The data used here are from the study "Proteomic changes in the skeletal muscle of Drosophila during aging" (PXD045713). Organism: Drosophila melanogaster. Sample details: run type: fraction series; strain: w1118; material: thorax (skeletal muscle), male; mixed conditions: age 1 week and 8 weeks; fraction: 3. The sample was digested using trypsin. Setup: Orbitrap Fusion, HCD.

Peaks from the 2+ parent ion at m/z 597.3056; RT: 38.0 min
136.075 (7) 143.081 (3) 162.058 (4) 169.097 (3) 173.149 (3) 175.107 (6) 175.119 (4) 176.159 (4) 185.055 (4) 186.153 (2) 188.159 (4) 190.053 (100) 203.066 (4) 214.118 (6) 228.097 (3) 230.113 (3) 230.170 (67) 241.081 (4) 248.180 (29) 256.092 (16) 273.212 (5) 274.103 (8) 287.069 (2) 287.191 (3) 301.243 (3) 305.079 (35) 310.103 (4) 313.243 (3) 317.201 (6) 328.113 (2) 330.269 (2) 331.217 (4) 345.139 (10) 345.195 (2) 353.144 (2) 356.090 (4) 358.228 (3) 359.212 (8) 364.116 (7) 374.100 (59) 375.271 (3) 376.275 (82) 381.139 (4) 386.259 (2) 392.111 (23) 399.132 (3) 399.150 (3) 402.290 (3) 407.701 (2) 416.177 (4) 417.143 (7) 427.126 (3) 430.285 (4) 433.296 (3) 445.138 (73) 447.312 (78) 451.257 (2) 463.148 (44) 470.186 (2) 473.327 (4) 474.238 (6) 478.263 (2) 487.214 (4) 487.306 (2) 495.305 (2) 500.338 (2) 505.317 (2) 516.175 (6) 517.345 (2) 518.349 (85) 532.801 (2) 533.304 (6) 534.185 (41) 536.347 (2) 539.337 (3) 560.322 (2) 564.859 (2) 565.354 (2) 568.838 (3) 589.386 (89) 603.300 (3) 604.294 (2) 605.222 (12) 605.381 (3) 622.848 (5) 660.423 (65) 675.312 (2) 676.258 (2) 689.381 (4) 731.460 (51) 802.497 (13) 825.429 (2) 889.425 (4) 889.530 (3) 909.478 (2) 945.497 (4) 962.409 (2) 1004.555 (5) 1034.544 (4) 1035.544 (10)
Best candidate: [Acetyl]-M[Oxidation]DSAAAAAAK[TMT6plex] (prob. 0.99)
Share of listed intensity explained: 81%; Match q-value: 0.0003; From protein: Calbindin-32 (Cbp53E, P41044); Protein positions: 1-10; Observed mass: 1192.597 Da; Residues the ladder does not order: none
Ions assigned:
  143.081 int. AA
  162.058 a1
  185.055 int. DS-18
  190.053 b1
  203.066 int. DS
  214.118 int. AAA
  230.113 int. SAA
  230.170 tag ion
  241.081 b2-64
  256.092 int. DSA-18
  274.103 int. DSA
  287.069 b2-18
  305.079 b2
  328.113 b3-64
  345.139 int. DSAA
  364.116 a3
  374.100 b3-18
  376.275 y1
  392.111 b3
  399.150 b4-64
  430.285 y2-17
  445.138 b4-18
  447.312 y2
  463.148 b4
  470.186 b5-64
  500.338 y3-18
  516.175 b5-18
  518.349 y3
  534.185 b5
  589.386 y4
  605.222 b6
  660.423 y5
  676.258 b7
  731.460 y6
  802.497 y7
  889.530 y8
  1004.555 y9